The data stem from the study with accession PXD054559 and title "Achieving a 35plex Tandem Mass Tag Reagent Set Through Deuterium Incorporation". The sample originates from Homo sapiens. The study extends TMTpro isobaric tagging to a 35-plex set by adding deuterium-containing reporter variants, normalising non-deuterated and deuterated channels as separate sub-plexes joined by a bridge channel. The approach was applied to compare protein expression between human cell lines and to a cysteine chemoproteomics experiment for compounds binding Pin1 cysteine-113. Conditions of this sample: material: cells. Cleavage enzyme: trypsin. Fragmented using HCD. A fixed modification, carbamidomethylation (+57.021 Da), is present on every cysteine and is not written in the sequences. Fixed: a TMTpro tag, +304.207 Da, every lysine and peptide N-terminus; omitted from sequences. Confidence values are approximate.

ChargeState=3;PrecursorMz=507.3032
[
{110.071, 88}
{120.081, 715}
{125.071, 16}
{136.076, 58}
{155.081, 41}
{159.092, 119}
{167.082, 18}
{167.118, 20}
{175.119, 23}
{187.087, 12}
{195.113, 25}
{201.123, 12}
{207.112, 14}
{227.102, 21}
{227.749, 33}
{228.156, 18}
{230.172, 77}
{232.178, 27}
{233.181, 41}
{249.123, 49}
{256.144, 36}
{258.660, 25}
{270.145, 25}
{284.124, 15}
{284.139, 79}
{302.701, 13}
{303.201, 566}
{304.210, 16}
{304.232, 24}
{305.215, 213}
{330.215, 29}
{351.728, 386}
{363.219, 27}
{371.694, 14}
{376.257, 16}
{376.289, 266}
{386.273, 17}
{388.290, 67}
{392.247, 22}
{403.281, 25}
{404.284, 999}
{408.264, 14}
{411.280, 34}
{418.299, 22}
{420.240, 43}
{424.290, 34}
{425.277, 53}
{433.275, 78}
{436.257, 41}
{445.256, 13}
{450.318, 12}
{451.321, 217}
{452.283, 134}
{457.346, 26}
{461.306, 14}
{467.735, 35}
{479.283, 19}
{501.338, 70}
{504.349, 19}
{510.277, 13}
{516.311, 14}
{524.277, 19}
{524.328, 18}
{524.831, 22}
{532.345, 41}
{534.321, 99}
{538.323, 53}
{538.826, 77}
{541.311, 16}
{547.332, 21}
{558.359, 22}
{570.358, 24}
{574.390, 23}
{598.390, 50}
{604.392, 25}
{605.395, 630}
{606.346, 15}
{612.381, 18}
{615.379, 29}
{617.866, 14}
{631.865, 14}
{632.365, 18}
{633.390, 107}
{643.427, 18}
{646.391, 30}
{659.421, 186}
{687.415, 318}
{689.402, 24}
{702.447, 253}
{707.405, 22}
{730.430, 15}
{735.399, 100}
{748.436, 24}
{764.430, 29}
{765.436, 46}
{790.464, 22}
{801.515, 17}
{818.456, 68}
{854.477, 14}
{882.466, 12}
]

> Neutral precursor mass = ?
From (m/z − 1.00728) × 3 we get 1518.888 Da.

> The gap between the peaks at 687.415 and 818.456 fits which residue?
Subtraction gives 131.041, which matches the residue mass of methionine (M) (131.040).

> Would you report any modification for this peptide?
None.

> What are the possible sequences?
VPWMPPGK 95%

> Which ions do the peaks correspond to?
451.321: y1 | 605.395: y3 | 303.201: y3++ | 702.447: y4 | 351.728: y4++ | 404.284: b1 | 501.338: b2 | 687.415: b3 | 818.456: b4 | 376.289: a1 | 659.421: a3 | 790.464: a4 | 155.081: internal PG | 167.118: internal PP-CO | 195.113: internal PP | 256.144: internal PW-CO | 284.139: internal PW | 159.092: Imm-W | 305.215: cleaved tag

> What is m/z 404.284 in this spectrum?
The ion at m/z 404.284 is b1, corresponding to the first residue (V), charge 1+.

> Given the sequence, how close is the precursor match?
Using the theoretical m/z of 507.3032, one obtains an error of 0.0 ppm.

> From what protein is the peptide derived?
Outer dense fiber protein 2 (ODF2, Q5BJF6), residues 65 to 72.